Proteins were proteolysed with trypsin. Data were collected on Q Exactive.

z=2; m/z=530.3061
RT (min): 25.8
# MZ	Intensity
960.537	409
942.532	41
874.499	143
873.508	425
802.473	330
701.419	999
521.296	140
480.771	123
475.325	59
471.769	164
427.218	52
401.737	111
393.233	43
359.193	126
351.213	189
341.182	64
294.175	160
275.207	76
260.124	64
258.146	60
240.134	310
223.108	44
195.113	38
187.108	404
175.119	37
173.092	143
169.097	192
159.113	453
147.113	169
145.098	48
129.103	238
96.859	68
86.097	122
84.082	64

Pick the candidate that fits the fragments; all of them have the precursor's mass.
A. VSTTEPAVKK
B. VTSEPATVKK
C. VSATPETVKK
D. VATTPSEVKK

Option C.

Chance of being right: 0.99
Explained peaks: 701.419 -> y6+, 159.113 -> a2+, 873.508 -> y8+, 960.537 -> y9+, 187.108 -> b2+, 802.473 -> y7+, 240.134 -> b3-H2O+, 129.103 -> y1-H2O+, 169.097 -> b2-H2O+, 351.213 -> y6++, 147.113 -> y1+, 471.769 -> y9-H2O++, 294.175 -> y5-NH3++, 173.092 -> internal-AT, 521.296 -> p-H2O++, 359.193 -> b4+, 480.771 -> y9++, 401.737 -> y7++, 275.207 -> y2+, 260.124 -> internal-SAT, 341.182 -> b4-H2O+, 84.082 -> imm K-NH3, 258.146 -> b3+, 475.325 -> y4+, 427.218 -> internal-PETV, 145.098 -> internal-AT-CO, 942.532 -> y9-H2O+